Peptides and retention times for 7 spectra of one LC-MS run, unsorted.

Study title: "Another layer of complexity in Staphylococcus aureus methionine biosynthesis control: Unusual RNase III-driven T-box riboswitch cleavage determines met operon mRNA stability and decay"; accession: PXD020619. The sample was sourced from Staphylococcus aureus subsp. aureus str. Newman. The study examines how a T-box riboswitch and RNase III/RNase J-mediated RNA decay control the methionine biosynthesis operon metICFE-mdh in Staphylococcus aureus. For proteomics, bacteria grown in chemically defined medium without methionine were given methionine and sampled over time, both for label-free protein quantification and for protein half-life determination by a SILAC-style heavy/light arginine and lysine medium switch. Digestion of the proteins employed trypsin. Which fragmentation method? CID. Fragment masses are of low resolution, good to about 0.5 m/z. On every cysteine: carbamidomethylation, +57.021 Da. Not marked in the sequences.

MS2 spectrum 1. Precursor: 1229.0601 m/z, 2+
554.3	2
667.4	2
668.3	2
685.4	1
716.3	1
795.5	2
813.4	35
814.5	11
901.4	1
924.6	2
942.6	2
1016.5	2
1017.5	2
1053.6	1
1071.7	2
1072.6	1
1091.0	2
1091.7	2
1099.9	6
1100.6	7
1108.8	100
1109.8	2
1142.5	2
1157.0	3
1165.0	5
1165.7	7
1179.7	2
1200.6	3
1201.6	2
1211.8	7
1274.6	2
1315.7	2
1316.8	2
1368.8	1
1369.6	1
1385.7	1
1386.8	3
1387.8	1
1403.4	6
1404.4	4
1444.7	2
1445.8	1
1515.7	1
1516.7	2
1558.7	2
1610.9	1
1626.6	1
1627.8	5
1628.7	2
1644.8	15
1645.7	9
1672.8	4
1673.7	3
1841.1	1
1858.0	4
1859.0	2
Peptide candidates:
#1 GAIPNFGQNNEDEEEPPTEEIK (prob. 0.99)
Fragment ions:
* 813.4 = y7
* 814.5 = y7 isotope
* 924.6 = y8-H2O
* 942.6 = y8
* 1071.7 = y9
* 1072.6 = y9 isotope
* 1108.8 = y19^2+
* 1165.0 = y20^2+
* 1315.7 = y11
* 1316.8 = y11 isotope
* 1386.8 = b13
* 1387.8 = b13 isotope
* 1627.8 = b15-NH3
* 1628.7 = b15-NH3 isotope
* 1644.8 = b15
* 1645.7 = b15 isotope
* 1672.8 = y14
* 1673.7 = y14 isotope
* 1858.0 = y16
* 1859.0 = y16 isotope
Elution time: 88.6 minutes

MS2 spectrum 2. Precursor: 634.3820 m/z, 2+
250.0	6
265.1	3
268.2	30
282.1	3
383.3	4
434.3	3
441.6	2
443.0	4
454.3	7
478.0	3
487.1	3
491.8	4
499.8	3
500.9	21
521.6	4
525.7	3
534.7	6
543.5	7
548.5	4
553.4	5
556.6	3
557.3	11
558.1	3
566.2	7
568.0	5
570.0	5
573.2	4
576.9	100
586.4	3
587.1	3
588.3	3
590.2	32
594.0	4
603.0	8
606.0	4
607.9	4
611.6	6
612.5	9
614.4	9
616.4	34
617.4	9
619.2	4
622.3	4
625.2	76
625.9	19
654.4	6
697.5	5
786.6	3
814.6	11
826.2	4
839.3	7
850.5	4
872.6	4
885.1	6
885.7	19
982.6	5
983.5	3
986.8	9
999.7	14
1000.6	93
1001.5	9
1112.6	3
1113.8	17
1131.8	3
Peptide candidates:
#1 DR[Label:13C(6)15N(4)]K[Label:13C(6)15N(2)]PVTVADLK[Label:13C(6)15N(2)] (prob. 0.99)
Fragment ions:
* 265.1 = b2-NH3
* 268.2 = y2
* 282.1 = b2
* 383.3 = y3
* 454.3 = y4
* 500.9 = b9^2+
* 553.4 = y5
* 557.3 = b10^2+
* 576.9 = y10^2+
* 586.4 = a5
* 614.4 = b5
* 625.2 = prec-H2O^2+
* 654.4 = y6
* 697.5 = b6-H2O
* 814.6 = b7
* 850.5 = y8
* 885.7 = b8
* 982.6 = b9-H2O
* 986.8 = y9
* 1000.6 = b9
* 1001.5 = b9 isotope
* 1113.8 = b10
Elution time: 35.0 minutes

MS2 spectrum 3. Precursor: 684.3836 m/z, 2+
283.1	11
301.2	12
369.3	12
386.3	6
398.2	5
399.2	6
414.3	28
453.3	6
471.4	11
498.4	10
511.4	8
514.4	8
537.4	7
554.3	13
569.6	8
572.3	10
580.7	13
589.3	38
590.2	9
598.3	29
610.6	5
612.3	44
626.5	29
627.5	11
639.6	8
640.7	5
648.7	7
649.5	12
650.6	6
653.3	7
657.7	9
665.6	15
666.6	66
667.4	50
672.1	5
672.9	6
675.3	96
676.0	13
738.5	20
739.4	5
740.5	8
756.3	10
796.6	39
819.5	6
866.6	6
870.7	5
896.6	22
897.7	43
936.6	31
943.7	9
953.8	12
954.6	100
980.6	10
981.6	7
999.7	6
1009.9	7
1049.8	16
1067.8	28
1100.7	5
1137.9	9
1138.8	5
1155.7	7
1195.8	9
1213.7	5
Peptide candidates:
#1 ATQLGTIANETIK[Label:13C(6)15N(2)] (prob. 0.99)
Fragment ions:
* 283.1 = b3-H2O
* 301.2 = b3
* 369.3 = y3
* 386.3 = a4
* 414.3 = b4
* 453.3 = b5-H2O
* 471.4 = b5
* 498.4 = y4
* 554.3 = b6-H2O
* 572.3 = b6
* 598.3 = y11^2+
* 612.3 = y5
* 675.3 = prec-H2O^2+
* 738.5 = b8-H2O
* 756.3 = b8
* 796.6 = y7
* 870.7 = b9
* 897.7 = y8
* 954.6 = y9
* 999.7 = b10
* 1067.8 = y10
* 1100.7 = b11
* 1195.8 = y11
* 1213.7 = b12
Elution time: 64.1 minutes

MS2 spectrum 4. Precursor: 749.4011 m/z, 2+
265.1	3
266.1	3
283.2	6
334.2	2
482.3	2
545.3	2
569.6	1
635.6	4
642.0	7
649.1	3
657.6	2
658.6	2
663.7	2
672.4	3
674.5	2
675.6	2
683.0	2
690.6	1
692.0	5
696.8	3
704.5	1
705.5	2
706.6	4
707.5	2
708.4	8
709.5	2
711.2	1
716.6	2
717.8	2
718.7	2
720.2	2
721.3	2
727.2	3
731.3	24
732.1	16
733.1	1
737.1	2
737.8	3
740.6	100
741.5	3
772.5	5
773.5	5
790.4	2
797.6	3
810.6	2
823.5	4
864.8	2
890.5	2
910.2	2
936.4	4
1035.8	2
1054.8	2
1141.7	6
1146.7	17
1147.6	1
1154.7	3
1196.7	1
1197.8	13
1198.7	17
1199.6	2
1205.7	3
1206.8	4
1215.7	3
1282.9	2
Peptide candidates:
#1 QSK[Label:13C(6)15N(2)]PILDFYDQK[Label:13C(6)15N(2)] (prob. 0.99)
Fragment ions:
* 283.2 = y2
* 642.0 = y10^2+
* 672.4 = b11^2+
* 708.4 = y5
* 709.5 = y5 isotope
* 740.6 = prec-H2O^2+
* 772.5 = b7-H2O
* 790.4 = b7
* 823.5 = y6
* 936.4 = y7
* 1146.7 = y9
* 1147.6 = y9 isotope
* 1197.8 = b10-H2O
* 1198.7 = b10-NH3
* 1199.6 = b10-NH3 isotope
* 1215.7 = b10
Elution time: 73.9 minutes

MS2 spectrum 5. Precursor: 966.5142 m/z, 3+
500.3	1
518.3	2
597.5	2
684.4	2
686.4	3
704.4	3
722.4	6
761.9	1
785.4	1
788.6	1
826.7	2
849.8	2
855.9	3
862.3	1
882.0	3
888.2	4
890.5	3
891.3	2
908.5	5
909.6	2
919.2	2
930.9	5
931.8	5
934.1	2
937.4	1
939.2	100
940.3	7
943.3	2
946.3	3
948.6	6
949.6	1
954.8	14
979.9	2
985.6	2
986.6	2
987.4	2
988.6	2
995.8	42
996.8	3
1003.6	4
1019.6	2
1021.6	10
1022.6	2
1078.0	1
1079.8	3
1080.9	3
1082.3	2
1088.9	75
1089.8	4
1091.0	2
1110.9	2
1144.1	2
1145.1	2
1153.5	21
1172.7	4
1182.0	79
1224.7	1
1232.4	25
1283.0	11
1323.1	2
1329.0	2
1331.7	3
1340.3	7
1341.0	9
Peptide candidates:
#1 AFDTTGEWLPQETLDTIK[Label:13C(6)15N(2)]EYLIAVK[Label:13C(6)15N(2)] (prob. 0.99)
Fragment ions:
* 704.4 = b7-H2O
* 722.4 = b7
* 908.5 = b8
* 909.6 = b8 isotope
* 939.2 = y16^2+
* 995.8 = y17^2+
* 1003.6 = b9-H2O
* 1021.6 = b9
* 1022.6 = b9 isotope
* 1088.9 = y18^2+
* 1153.5 = y19^2+
* 1182.0 = y20^2+
* 1232.4 = y21^2+
* 1283.0 = y22^2+
* 1340.3 = y23^2+
Elution time: 147.6 minutes

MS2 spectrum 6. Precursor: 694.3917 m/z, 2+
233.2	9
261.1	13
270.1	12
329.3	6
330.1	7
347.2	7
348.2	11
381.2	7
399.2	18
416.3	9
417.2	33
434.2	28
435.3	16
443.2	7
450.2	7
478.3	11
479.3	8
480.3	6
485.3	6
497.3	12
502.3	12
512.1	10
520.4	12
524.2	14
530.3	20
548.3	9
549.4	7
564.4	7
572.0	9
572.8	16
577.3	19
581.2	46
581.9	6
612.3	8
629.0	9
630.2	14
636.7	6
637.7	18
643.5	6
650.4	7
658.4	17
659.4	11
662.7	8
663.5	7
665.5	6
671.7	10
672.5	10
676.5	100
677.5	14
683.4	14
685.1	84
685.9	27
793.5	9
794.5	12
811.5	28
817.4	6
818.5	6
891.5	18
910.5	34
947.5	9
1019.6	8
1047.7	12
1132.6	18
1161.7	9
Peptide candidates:
#1 IINHVQADQITK[Label:13C(6)15N(2)] (prob. 0.99)
Fragment ions:
* 450.2 = a4
* 478.3 = b4
* 497.3 = y4
* 577.3 = b5
* 581.2 = y10^2+
* 612.3 = y5
* 665.5 = y6-H2O
* 683.4 = y6
* 685.1 = prec-H2O^2+
* 811.5 = y7
* 891.5 = b8
* 910.5 = y8
* 1019.6 = b9
* 1132.6 = b10
* 1161.7 = y10
Elution time: 38.6 minutes

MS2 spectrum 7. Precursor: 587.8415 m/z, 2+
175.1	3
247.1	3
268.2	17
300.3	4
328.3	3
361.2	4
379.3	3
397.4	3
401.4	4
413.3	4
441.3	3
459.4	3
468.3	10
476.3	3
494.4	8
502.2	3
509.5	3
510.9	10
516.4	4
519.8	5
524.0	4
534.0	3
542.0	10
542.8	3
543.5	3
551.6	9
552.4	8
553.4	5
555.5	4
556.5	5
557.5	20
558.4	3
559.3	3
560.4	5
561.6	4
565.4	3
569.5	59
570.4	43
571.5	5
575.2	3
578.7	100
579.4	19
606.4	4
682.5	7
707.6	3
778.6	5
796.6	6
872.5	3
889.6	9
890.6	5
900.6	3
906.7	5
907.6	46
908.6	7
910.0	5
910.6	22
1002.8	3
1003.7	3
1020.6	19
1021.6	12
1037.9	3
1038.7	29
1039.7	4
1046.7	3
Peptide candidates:
#1 K[Label:13C(6)15N(2)]QNNITAEIK[Label:13C(6)15N(2)] (prob. 0.99)
Fragment ions:
* 268.2 = y2
* 361.2 = b3-H2O
* 397.4 = y3
* 468.3 = y4
* 476.3 = b4-NH3
* 510.9 = b9^2+ or y9-H2O^2+
* 569.5 = y5
* 578.7 = prec-H2O^2+
* 606.4 = b5
* 682.5 = y6
* 707.6 = b6
* 796.6 = y7
* 889.6 = b8-H2O
* 907.6 = b8
* 908.6 = b8 isotope
* 910.6 = y8
* 1003.7 = b9-NH3
* 1020.6 = b9
* 1038.7 = y9
* 1039.7 = y9 isotope
Elution time: 25.9 minutes